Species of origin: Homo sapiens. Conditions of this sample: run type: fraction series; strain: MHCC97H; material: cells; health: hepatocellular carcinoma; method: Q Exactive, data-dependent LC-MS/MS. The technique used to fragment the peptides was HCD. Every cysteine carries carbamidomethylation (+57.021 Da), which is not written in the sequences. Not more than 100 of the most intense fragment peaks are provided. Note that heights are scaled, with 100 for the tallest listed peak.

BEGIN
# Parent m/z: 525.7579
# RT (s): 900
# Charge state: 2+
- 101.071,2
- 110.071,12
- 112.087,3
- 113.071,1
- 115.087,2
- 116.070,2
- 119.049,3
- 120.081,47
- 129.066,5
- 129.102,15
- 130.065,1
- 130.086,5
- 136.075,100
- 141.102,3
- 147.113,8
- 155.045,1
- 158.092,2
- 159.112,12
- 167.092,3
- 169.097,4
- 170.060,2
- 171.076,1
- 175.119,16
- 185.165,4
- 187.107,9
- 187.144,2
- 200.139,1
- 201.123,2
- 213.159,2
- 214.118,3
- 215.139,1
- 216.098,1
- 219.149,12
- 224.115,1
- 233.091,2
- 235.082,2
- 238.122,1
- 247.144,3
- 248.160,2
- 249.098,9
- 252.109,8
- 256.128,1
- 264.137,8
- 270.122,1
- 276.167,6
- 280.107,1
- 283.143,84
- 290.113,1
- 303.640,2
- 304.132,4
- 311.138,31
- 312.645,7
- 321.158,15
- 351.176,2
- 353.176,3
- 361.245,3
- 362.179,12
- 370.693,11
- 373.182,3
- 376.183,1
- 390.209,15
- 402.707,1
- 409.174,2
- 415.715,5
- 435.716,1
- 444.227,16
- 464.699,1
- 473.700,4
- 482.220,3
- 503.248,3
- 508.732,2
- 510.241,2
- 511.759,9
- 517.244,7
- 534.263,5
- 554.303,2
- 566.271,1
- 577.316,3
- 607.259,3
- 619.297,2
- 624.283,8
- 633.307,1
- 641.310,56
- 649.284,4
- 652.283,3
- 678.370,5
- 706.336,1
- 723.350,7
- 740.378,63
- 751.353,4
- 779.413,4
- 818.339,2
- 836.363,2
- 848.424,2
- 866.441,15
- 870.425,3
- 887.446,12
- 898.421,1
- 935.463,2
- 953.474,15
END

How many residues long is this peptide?
A total of 8 residues.

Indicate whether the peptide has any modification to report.
Negative.

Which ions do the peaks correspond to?
y1 175.12, y2 276.17, y3 390.21, y4++ 264.14, y5 641.31, y5++ 321.16, y6 740.38, y6++ 370.69, y7 887.45, y7++ 444.23, b2 311.14, y1-NH3 158.09, y3-NH3 373.18, y4-NH3 510.24, y5-NH3 624.28, y5-NH3++ 312.65, y6-NH3 723.35, y6-NH3++ 362.18, y7-NH3 870.43, y7-NH3++ 435.72, a2 283.14, parent-NH3++ 517.24, VN internal 214.12, NT internal 216.10, FV-CO internal 219.15, NH-CO internal 224.12, FV internal 247.14, NH internal 252.11, VNH internal 351.18, imm H 110.07, imm R-NH3 112.09, imm F 120.08, imm Y 136.08

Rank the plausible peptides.
YFVNHNTR
Probability correct: 99%

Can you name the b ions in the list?
b2.